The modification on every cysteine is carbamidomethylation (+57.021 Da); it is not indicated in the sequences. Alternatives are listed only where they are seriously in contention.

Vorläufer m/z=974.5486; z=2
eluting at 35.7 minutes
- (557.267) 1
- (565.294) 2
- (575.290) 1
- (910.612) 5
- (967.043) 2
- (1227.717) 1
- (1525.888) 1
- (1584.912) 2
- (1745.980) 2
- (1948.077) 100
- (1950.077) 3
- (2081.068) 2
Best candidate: TTYGGLQTTDPQLLALKK
Reliability: weak
Precursor neutral mass: 1947.083 Da
Assigned peaks:
| m/z | ion |
|---|---|
| 910.612 | y8 |
| 1227.717 | y11 |
| 1525.888 | y14 |
| 1745.980 | y16 |
| 575.290 | b6-H2O |
| 1948.077 | precursor |

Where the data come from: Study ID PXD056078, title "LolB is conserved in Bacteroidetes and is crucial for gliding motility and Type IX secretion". Sample organism: Flavobacterium johnsoniae. Cleavage enzyme: trypsin. Acquired on timsTOF Pro.